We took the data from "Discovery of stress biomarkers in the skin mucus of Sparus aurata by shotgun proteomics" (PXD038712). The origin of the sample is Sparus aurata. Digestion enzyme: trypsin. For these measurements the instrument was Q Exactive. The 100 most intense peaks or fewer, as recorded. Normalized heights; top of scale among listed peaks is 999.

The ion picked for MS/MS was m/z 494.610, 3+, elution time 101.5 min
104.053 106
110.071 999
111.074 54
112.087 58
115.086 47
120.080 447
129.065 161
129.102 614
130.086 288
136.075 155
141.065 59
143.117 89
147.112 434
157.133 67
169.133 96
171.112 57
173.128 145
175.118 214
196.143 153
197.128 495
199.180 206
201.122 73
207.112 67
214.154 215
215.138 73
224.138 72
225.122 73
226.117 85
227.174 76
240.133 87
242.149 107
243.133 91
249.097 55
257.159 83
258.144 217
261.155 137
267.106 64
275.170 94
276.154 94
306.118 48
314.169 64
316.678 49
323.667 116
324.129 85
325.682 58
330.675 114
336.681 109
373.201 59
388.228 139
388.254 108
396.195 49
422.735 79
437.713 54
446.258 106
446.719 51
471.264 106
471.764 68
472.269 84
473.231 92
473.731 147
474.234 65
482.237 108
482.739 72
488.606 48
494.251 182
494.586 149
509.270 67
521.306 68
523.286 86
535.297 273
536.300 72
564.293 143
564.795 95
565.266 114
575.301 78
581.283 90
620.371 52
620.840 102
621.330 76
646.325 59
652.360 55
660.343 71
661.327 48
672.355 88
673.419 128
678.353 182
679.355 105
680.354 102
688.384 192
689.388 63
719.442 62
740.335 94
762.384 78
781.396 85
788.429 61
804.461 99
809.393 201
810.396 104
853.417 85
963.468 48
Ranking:
* QLLGEHMTAILQK (prob. 99%)
Formula: C65H112N18O19S | Cleavages seen: 8 of 12 | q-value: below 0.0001 | Organism: Sparus aurata | Residues whose order the peaks leave open: Q1-L2, G4-E5, T8-I10
Fragment assignments:
M immonium	104.053
H immonium	110.071
H immonium 13C	111.074
y1-H2O	129.102
y1-NH3	130.086
y1	147.112
a2	214.154
b2-H2O	224.138
b2-NH3	225.122
b2	242.149
y2-H2O	257.159
y2-NH3	258.144
y2	275.170
int(GEH-H2O)	306.118
int(GEH)	324.129
b6-H2O++	330.675
y3	388.254
b7-H2O++	396.195
b8-H2O++	446.719
y8++	471.264
y8++ 13C	471.764
b9-H2O++	482.237
b9-H2O++ 13C	482.739
precursor-H2O+++	488.606
b5-H2O	523.286
y10++	564.293
y10++ 13C	564.795
y11++	620.840
b6-H2O	660.343
b6-NH3	661.327
y6	673.419
b6	678.353
b6 13C	679.355
a7	781.396
y7	804.461
b7	809.393
b7 13C	810.396
b9-H2O	963.468
Likely interfering peptide: IGHQELILEAVEK (3+), giving b2 171.112, y2 276.154, y4 446.258, b5 565.266, y5 575.301, y6 688.384